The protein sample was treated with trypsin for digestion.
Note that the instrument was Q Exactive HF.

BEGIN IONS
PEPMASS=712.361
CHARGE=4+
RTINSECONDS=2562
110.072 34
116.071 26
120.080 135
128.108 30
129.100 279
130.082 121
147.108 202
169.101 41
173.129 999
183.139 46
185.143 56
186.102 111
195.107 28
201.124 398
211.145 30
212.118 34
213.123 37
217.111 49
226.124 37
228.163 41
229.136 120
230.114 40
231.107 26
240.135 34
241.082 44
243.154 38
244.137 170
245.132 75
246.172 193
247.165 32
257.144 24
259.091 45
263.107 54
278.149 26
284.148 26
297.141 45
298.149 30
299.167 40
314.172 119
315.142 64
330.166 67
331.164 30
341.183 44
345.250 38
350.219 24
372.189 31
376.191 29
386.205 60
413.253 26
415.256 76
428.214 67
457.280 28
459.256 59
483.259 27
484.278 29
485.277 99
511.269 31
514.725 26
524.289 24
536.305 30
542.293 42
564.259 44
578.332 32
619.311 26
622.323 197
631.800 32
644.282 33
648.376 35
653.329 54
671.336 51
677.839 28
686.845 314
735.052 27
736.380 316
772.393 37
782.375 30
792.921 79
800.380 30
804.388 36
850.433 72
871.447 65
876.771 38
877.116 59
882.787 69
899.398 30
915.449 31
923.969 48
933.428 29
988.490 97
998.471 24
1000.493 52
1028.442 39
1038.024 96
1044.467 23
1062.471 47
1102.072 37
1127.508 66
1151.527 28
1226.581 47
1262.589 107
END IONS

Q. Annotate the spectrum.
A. 173.129 [y3++], 201.124 [b2], 736.380 [y14++], 686.845 [y13++], 622.323 [y12++], 120.080 [immonium F], 1262.589 [b11], 988.490 [y18++], 1038.024 [y19++], 792.921 [y15++], 850.433 [y16++], 330.166 [b3], 871.447 [b8], 1000.493 [b9], 923.969 [y17++], 259.091 [EE internal], 241.082 [EE-H2O internal], 345.250 [y3], 1102.072 [y20++], 631.800 [b11++], 915.449 [y17-NH3++], 536.305 [y10++], 677.839 [y13-H2O++], 735.052 [y20+++], 413.253 [GQKV internal]

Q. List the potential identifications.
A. SLEEGQKVEFDIVEGDRGEQAANVVK
Match confidence: very strong, 99%

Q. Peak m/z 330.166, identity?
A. The identity of the m/z 330.166 peak is b3: the first 3 residues (SLE), charge 1+.

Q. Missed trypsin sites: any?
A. 2, on the C-terminal side of K7 and R17.

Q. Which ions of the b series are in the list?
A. b2, b3, b8, b9 and b11.